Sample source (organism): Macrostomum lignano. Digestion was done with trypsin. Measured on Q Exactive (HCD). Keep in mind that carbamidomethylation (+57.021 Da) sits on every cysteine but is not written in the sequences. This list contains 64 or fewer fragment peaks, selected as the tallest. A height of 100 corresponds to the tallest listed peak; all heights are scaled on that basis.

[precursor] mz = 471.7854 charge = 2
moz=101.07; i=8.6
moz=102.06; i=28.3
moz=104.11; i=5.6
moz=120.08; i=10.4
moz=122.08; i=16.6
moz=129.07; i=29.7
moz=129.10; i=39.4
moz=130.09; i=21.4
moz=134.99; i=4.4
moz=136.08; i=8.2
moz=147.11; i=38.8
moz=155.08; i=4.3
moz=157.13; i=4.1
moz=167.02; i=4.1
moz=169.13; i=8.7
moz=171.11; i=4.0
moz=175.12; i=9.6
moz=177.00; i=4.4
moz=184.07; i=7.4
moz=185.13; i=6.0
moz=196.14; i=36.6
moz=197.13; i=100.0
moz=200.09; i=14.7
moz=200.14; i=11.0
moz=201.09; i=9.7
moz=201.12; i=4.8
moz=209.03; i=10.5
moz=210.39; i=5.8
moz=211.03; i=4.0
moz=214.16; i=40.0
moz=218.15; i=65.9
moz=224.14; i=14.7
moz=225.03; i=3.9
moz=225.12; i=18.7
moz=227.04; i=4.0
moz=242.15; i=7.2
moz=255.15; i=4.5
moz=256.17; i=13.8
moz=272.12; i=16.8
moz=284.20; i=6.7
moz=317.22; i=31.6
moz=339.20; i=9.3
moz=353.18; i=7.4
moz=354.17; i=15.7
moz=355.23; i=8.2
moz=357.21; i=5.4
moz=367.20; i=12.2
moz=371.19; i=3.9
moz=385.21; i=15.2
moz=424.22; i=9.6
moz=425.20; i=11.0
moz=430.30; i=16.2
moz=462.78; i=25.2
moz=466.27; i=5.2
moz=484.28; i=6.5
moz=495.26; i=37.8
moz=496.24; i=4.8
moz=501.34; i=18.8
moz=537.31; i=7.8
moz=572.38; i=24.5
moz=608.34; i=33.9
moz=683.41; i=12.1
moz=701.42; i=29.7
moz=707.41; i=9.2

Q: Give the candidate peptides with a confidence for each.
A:
#1 QIEAALVAK (99%)

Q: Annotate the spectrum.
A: a1 = 101.07, imm. E = 102.06, y1-H2O = 129.10, y1-NH3 = 130.09, y1 = 147.11, internal AL-CO = 157.13, internal VA = 171.11, internal AL = 185.13, y2-H2O = 200.14, internal EA = 201.09, y2-NH3 = 201.12, a2 = 214.16, y2 = 218.15, b2-H2O = 224.14, b2-NH3 = 225.12, b2 = 242.15, internal AAL = 256.17, internal EAA = 272.12, internal ALV = 284.20, y3 = 317.22, b3-H2O = 353.18, b3-NH3 = 354.17, internal AALV = 355.23, b3 = 371.19, internal IEAA = 385.21, b4-H2O = 424.22, b4-NH3 = 425.20, y4 = 430.30, precursor-H2O 2+ = 462.78, b5-H2O = 495.26, b5-NH3 = 496.24, y5 = 501.34, y6 = 572.38, b6-H2O = 608.34, y7-H2O = 683.41, y7 = 701.42, b7-H2O = 707.41

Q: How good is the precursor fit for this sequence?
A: Theoretical m/z 471.7846; mass error +1.8 ppm.

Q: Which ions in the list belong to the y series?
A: y1, y2, y3, y4, y5, y6 and y7.

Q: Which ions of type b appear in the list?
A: b2 and b3.

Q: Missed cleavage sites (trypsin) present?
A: None.